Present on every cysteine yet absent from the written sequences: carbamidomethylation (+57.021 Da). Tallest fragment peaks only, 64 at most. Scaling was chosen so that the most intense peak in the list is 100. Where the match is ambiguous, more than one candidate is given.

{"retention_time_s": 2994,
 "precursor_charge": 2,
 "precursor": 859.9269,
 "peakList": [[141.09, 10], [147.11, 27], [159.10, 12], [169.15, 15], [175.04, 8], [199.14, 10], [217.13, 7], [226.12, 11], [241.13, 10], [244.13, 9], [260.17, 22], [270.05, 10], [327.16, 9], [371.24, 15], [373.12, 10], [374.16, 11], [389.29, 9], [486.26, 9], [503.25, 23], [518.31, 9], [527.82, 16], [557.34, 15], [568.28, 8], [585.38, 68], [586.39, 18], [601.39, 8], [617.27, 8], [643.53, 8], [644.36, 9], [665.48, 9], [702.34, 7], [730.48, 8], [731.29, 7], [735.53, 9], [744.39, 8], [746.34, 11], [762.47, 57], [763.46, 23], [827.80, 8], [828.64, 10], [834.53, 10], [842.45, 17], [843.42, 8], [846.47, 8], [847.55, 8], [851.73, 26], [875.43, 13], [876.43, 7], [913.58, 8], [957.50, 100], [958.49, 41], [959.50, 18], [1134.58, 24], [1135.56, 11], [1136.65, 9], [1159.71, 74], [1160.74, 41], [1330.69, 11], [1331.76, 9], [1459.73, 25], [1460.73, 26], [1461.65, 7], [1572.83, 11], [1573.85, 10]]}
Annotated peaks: {"147.11": "y_1", "241.13": "b_2-NH3", "260.17": "y_2", "371.24": "y_3-H2O", "389.29": "y_3", "486.26": "b_4", "518.31": "y_4", "527.82": "b_9²⁺", "557.34": "a_5", "585.38": "b_5", "586.39": "b_5+i", "601.39": "b_10²⁺", "617.27": "y_10²⁺", "665.48": "y_5 or b_6-NH3", "730.48": "b_12²⁺", "744.39": "y_6-H2O", "762.47": "y_6", "763.46": "y_6+i", "842.45": "b_7", "843.42": "b_7+i", "957.50": "b_8", "958.49": "b_8+i", "1134.58": "y_9", "1135.56": "y_9+i", "1330.69": "b_11", "1331.76": "b_11+i", "1459.73": "b_12", "1460.73": "b_12+i", "1572.83": "b_13", "1573.85": "b_13+i"}
Putative peptide: TREVVPCDPFEELK
Conf.: 99%
Modified residues: only the fixed ones | Molecular formula: C75H119N19O25S | Share of listed intensity explained: 58% | Bonds covered: 9 of 13 | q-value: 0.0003 | Organism: Trypanosoma brucei | Order not fixed by the main ion series: T1-V4, P6-C7

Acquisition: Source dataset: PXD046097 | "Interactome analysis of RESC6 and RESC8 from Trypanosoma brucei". The sample analysed here came from Trypanosoma brucei. Conditions of this sample: strain: procyclic form 29-13; material: mitochondrial extract; extract: streptavidin pulldown of biotinylated proteins; genotype: RESC6-TurboID, RESC14 RNAi. The protease here was trypsin. Acquisition details: instrument Orbitrap Fusion Lumos, fragmentation HCD. MS2 resolution: low (0.5 m/z tolerance).